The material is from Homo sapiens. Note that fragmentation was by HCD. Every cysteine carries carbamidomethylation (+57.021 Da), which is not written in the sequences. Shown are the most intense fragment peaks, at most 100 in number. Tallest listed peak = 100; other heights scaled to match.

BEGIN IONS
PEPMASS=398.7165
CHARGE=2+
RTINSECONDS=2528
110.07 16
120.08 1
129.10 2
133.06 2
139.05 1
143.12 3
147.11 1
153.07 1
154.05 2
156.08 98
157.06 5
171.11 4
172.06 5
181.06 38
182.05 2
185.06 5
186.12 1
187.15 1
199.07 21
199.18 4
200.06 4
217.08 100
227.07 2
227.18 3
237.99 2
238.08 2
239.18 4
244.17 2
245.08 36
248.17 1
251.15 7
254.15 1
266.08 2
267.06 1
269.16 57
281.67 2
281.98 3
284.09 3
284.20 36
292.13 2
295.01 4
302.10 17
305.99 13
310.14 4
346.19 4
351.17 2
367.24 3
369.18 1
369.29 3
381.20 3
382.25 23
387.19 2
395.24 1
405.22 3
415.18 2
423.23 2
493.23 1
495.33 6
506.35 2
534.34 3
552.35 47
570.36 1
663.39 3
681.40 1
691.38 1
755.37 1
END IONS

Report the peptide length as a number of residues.
It contains 7 residues.

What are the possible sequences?
DEGLIIH
Posterior probability: 99%
Close rivals: n/a

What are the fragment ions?
ion	m/z
y1	156.08
y2	269.16
y3	382.25
y4	495.33
y4++	248.17
y5	552.35
y6	681.40
b2	245.08
b3	302.10
b4	415.18
y2-H2O	251.15
y6-H2O	663.39
b2-H2O	227.07
b3-H2O	284.09
a2	217.08
a4	387.19
internal GL-CO	143.12
internal GL	171.11
internal LI-CO	199.18
internal LI	227.18
internal GLI	284.20
imm. H	110.07

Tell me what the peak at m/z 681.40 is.
m/z 681.40 is due to y6, that is, the last 6 residues (EGLIIH), charge 1+.